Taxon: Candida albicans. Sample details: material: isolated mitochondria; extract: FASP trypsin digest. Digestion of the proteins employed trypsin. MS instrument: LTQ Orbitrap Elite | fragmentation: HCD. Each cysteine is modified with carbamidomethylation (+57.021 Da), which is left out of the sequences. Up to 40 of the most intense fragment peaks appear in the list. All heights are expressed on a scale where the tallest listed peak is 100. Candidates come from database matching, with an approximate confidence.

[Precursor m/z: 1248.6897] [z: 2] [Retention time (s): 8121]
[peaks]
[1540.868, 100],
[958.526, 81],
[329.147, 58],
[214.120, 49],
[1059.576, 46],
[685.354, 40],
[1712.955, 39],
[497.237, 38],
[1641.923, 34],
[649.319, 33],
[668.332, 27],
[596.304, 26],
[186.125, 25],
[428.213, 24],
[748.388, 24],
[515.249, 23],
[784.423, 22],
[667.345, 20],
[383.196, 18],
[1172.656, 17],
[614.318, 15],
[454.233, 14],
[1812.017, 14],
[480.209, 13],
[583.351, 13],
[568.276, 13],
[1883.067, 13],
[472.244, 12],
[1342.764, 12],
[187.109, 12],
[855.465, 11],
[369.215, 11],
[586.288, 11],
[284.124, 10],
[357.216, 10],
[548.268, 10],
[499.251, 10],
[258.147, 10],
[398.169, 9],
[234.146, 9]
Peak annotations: 234.146 (y2) | 548.268 (y5) | 649.319 (y6) | 748.388 (y7) | 958.526 (y9) | 1059.576 (y10) | 1172.656 (y11) | 1342.764 (y13) | 1540.868 (y15) | 1641.923 (y16) | 1712.955 (y17) | 1812.017 (y18) | 1883.067 (y19) | 214.120 (b2) | 329.147 (b3) | 428.213 (b4) | 515.249 (b5) | 614.318 (b6) | 685.354 (b7) | 784.423 (b8) | 855.465 (b9) | 497.237 (b5-H2O) | 596.304 (b6-H2O) | 667.345 (b7-H2O) | 668.332 (b7-NH3) | 186.125 (a2) | 187.109 (int(VS)) | 258.147 (int(SVA)) | 357.216 (int(VSVA)) | 369.215 (int(VATP)) | 583.351 (int(PTGLIT))
Possible peptides:
* NVDVSVAVATPTGLITPIVTNAESK, probability 0.99
PTMs: none
Elemental formula: C109H186N28O38
Explained intensity: 89%
Bond coverage: 17 of 24
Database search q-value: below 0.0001
Source protein: Acetyltransferase component of pyruvate dehydrogenase complex (LAT1, Q5AGX8)
Organism: Candida albicans
Measured neutral mass: 2495.365 Da